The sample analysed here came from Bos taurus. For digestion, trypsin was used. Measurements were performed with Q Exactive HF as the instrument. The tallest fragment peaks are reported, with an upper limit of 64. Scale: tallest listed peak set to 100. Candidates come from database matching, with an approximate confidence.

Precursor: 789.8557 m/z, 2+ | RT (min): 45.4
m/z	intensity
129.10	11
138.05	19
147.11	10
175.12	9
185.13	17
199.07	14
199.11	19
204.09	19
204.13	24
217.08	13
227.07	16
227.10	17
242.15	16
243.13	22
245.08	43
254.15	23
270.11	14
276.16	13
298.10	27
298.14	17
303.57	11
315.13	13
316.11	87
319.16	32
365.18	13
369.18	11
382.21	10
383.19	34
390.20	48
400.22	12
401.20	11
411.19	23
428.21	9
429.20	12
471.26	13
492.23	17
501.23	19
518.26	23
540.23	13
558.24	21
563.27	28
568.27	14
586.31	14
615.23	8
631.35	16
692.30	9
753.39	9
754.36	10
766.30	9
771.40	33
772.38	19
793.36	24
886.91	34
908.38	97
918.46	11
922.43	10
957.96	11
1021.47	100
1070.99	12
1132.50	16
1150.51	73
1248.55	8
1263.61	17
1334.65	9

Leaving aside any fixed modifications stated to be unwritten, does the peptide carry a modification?
Nope.

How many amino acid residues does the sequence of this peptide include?
Its length is 14 residues.

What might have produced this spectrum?
EDALEIDTEASEEK
Estimated probability: 99%
Other possibilities: none close

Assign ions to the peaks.
y1 = 147.11, y2 = 276.16, y4 = 492.23, y5 = 563.27, y6 = 692.30, y7 = 793.36, y8 = 908.38, y9 = 1021.47, y10 = 1150.51, b2 = 245.08, b3 = 316.11, b4 = 429.20, b5 = 558.24, y1-H2O = 129.10, y10-H2O = 1132.50, b2-H2O = 227.07, b3-H2O = 298.10, b4-H2O = 411.19, b5-H2O = 540.23, a2 = 217.08, a4 = 401.20, internal AL = 185.13, internal LE = 243.13